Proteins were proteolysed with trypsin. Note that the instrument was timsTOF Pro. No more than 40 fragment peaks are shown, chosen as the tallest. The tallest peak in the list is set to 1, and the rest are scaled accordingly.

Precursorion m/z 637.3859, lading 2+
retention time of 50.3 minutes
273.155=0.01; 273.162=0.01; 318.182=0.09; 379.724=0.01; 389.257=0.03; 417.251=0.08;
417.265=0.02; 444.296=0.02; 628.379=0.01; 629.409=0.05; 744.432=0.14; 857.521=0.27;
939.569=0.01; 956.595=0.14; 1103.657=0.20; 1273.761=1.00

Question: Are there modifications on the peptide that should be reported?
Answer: None.

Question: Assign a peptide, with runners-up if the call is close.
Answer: GLFVIDGKGVLR
Chance of being right: 99%

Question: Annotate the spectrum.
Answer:
| m/z | ion |
|---|---|
| 318.182 | b3 |
| 389.257 | a4 |
| 417.251 | b4 |
| 444.296 | y4 |
| 628.379 | p-H2O(2+) |
| 629.409 | y6 |
| 744.432 | y7 |
| 857.521 | y8 |
| 939.569 | y9-NH3 |
| 956.595 | y9 |
| 1103.657 | y10 |
| 1273.761 | p |

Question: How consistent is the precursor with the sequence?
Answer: That is an error of +1.4 ppm, since the calculated m/z is 637.3850.

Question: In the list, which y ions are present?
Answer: y4, y6, y7, y8, y9 and y10.